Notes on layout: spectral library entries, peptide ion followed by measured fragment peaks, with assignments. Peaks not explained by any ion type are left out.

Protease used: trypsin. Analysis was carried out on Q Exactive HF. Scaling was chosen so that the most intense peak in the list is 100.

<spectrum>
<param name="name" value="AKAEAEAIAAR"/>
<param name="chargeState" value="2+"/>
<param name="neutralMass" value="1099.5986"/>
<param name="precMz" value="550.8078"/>
<Mz>901.471 830.435 812.426 701.393 630.355 515.287 501.313 430.277 400.218 317.192 271.176 253.165 201.087 200.139 175.119</Mz>
<RelativeIntensity>100 33 1 32 15 12 15 1 1 4 6 5 1 24 6</RelativeIntensity>
<label>"y9" "y8" "y8-H2O" "y7" "y6" "y10^2" "y5" "y4" "b4" "y3" "b3" "b3-H2O" "int. AE" "b2" "y1"</label>
</spectrum>
Est. probability: 99%

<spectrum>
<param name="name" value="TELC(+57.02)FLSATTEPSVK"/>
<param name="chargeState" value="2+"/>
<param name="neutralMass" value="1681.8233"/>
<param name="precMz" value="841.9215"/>
<Mz>1339.652 1179.621 1032.554 919.468 832.436 761.400 660.354 430.263 421.187 412.253 344.179 308.104 280.110 274.121 231.096 203.101</Mz>
<RelativeIntensity>18 38 53 94 31 23 9 100 21 3 28 11 7 17 90 25</RelativeIntensity>
<label>"y12" "y11" "y10" "y9" "y8" "y7" "y6" "y4" "int. LC(+57.02)F" "y4-H2O" "b3" "int. C(+57.02)F" "int. C(+57.02)F-CO" "int. LC(+57.02)" "b2" "a2"</label>
</spectrum>
Est. probability: 99%

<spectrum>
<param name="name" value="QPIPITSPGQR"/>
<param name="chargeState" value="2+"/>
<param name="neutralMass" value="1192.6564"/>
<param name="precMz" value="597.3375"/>
<Mz>968.547 855.464 758.412 645.328 588.328 544.282 457.250 428.236 419.228 339.201 322.175 321.191 312.190 211.143 209.091 208.107 183.148 175.118</Mz>
<RelativeIntensity>17 65 6 50 100 11 11 33 6 17 7 3 1 7 3 21 24 9</RelativeIntensity>
<label>"y9" "y8" "y7" "y6" "prec-H2O^2" "y5" "y4" "y8^2" "b4-NH3" "b3" "b3-NH3" "b3-H2O" "int. PIT" "int. PI" "b2-NH3" "b2-H2O" "int. PI-CO" "y1"</label>
</spectrum>
Est. probability: 99%

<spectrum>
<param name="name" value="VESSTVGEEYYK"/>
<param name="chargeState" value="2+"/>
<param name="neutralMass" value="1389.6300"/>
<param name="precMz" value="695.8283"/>
<Mz>1162.522 1075.495 988.458 887.410 788.342 602.276 473.237 310.174 229.117 201.122 175.070 157.060 147.112 147.076</Mz>
<RelativeIntensity>85 9 21 34 73 4 11 4 70 100 17 4 9 9</RelativeIntensity>
<label>"y10" "y9" "y8" "y7" "y6" "y4" "y3" "y2" "b2" "a2" "int. SS" "int. SS-H2O" "y1" "int. SS-CO"</label>
</spectrum>
Est. probability: 90%